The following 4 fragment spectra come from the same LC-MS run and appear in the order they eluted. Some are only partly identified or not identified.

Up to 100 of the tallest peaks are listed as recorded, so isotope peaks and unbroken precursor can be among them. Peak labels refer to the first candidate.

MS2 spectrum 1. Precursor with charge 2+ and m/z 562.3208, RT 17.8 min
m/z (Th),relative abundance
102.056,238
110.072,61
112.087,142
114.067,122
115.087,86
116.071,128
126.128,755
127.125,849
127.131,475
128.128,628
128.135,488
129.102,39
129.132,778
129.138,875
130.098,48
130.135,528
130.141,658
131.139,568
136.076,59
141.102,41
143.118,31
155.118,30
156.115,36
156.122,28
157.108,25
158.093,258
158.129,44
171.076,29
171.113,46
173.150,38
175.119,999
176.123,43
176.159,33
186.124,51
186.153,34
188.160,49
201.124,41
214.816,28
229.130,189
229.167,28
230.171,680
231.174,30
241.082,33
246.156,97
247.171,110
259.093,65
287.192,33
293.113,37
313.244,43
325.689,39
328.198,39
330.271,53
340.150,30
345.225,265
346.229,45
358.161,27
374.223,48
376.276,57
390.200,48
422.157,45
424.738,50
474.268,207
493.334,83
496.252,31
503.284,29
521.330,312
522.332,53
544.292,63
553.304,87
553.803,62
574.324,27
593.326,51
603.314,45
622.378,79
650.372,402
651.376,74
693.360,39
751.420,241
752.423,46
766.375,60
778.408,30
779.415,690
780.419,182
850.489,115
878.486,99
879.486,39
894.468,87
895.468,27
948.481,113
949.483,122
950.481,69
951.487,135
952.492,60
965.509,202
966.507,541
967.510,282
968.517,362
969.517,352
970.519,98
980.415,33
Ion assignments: none
Matches: unassigned

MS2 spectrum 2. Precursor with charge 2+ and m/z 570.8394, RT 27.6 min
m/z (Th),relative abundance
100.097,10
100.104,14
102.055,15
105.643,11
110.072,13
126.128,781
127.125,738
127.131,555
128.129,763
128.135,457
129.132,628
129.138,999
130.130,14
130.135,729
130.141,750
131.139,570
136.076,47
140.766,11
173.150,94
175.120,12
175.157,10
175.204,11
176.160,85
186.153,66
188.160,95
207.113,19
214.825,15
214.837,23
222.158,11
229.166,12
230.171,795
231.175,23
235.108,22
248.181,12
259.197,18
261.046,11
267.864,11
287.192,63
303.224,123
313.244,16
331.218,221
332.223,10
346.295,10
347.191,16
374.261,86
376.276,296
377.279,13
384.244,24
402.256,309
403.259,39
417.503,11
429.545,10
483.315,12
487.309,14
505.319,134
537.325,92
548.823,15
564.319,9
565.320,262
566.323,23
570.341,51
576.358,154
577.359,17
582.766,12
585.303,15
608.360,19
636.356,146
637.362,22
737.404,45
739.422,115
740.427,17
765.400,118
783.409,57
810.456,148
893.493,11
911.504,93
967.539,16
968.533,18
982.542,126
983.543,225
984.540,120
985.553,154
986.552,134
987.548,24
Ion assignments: none
Matches: no peptide assigned

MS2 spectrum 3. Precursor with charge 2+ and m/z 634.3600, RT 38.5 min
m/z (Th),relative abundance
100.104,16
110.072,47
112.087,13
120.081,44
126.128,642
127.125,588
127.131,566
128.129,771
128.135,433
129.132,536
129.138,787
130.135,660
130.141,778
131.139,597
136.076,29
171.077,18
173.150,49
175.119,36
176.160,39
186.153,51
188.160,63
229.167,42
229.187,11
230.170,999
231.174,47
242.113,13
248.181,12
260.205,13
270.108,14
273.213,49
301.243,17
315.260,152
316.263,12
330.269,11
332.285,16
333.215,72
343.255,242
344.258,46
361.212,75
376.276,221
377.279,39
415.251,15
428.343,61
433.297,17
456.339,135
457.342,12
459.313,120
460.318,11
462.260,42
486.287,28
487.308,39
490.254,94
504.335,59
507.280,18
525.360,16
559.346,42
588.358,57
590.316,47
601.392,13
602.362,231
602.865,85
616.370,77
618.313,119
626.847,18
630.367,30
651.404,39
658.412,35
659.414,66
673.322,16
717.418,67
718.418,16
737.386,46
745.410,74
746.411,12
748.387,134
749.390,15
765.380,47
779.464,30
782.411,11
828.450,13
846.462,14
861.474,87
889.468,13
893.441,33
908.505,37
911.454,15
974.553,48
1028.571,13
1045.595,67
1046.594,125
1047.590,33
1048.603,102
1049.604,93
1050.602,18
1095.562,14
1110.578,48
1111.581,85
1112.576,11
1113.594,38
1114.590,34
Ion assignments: none
Matches: no reliable match

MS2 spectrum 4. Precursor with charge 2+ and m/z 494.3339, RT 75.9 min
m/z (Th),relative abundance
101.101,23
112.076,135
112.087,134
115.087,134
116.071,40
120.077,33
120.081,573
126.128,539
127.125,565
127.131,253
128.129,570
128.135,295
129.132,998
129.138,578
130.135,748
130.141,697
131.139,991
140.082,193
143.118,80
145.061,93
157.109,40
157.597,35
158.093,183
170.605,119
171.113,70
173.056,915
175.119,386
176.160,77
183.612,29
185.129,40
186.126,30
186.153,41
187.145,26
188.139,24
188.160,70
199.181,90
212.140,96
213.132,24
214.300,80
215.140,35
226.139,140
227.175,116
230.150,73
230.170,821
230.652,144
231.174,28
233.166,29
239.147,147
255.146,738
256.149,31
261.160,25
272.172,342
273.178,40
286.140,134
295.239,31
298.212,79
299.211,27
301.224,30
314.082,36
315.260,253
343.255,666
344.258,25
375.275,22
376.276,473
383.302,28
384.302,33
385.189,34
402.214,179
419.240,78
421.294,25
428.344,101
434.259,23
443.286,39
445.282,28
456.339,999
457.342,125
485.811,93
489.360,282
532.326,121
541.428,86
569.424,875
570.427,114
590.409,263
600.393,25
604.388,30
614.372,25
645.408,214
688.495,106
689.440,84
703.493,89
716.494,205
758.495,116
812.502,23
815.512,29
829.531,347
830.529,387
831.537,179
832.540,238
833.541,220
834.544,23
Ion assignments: none
Matches: none found

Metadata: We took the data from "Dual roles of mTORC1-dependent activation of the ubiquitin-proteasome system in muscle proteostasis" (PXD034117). The sample material stems from Mus musculus. Sample conditions: material: skeletal muscle. Proteolytic enzyme: trypsin. Tandem mass spectra were obtained on Q Exactive HF.